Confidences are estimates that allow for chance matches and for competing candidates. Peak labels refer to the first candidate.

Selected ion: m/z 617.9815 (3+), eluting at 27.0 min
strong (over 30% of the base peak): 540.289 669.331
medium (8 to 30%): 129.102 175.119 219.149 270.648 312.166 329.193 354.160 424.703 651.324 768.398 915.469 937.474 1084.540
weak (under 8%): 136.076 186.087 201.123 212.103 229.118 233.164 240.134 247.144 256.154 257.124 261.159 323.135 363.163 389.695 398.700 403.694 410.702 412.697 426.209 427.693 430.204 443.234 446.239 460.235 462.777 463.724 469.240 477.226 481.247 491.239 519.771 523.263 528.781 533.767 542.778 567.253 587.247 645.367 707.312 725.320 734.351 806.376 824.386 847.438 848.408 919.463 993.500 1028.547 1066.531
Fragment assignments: 175.12 = y1 | 329.19 = y3 | 443.23 = y4 | 540.29 = y5 | 270.65 = y5++ | 669.33 = y6 | 768.40 = y7 | 915.47 = y8 | 1028.55 = y9 | 725.32 = b7 | 363.16 = b7++ | 824.39 = b8 | 412.70 = b8++ | 937.47 = b9 | 469.24 = b9++ | 1084.54 = b10 | 542.78 = b10++ | 312.17 = y3-NH3 | 426.21 = y4-NH3 | 523.26 = y5-NH3 | 651.32 = y6-H2O | 240.13 = b2-H2O | 491.24 = b5-H2O | 707.31 = b7-H2O | 354.16 = b7-H2O++ | 806.38 = b8-H2O | 403.69 = b8-H2O++ | 919.46 = b9-H2O | 460.24 = b9-H2O++ | 1066.53 = b10-H2O | 533.77 = b10-H2O++ | 201.12 = VE-CO internal | 212.10 = PN internal | 219.15 = FV-CO internal | 229.12 = VE internal | 233.16 = LF-CO internal | 247.14 = FV internal | 261.16 = LF internal
Sequences that fit: {"EKGGHTDVLFVEPNPGR": "very strong"}
PTMs: none
Precursor mass error: -2.6 ppm
Bond coverage: 9 of 16
Protein: Xaa-Pro aminopeptidase (pepP, Q1DAR8)
Residues: 132-148
Species: Myxococcus xanthus
Order not fixed by the main ion series: E1-D7, P15-G16

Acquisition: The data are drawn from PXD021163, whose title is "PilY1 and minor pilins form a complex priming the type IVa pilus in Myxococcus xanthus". Taxon: Myxococcus xanthus DK 1622. The study asks how PilY1 and four minor pilins contribute to type IVa pilus extension in Myxococcus xanthus. Label-free proteomics was used on whole-cell extracts of cells grown on CTT agar and on pull-downs of tagged PilY1.3 or PilW3 against tagged GFP controls, to find interaction partners within the pilus machine. Sample conditions: strain: DK1622 derivative. The protein sample was treated with trypsin for digestion. The instrument in this experiment was Q Exactive.